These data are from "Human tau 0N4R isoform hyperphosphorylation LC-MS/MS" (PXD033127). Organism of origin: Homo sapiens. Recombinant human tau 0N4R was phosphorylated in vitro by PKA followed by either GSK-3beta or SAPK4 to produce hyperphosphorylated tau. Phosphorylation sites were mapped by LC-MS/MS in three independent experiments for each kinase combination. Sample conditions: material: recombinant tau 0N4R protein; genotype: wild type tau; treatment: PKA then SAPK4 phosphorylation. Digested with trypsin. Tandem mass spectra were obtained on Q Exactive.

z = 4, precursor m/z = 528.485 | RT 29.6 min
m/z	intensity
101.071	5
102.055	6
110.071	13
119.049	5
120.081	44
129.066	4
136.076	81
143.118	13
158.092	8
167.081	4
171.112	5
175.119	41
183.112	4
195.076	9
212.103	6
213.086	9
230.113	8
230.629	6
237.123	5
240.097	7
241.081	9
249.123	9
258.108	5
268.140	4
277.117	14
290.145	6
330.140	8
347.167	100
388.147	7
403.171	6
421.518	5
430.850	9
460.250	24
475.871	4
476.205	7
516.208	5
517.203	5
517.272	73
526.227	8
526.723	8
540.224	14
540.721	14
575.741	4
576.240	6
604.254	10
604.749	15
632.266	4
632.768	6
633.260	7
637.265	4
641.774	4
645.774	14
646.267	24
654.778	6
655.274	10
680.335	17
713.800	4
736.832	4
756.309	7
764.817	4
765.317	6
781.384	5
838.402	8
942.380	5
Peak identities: 347.17 [y3]; 136.08 [immonium Y]; 517.27 [y5]; 120.08 [immonium F]; 175.12 [y1]; 460.25 [y4]; 680.34 [y6]; 277.12 [int(EF)]; 110.07 [immonium H]; 143.12 [int(GL-CO)]; 241.08 [b2-NH3]; 249.12 [int(EF-CO)]; 838.40 [y8]; 230.11 [a2]; 158.09 [y1-NH3]; 330.14 [y3-NH3]; 388.15 [b3-NH3]; 240.10 [b2-H2O]; 230.63 [y4++]; 102.06 [immonium E]; 290.15 [y2]; 101.07 [a1]; 516.21 [b4-H2O]; 258.11 [b2]; 781.38 [y7]; 171.11 [int(GL)]; 129.07 [int(AG)]; 637.27 [b10++]
Leading candidate: QEFEVM[Carbamidomethyl]EDHAGTYGLGDR
Reliability: very low, 20%
Lower-ranked matches: QEFEVMEDH[Carbamidomethyl]AGTYGLGDR [very low, 10%]
The fragments leave the site open.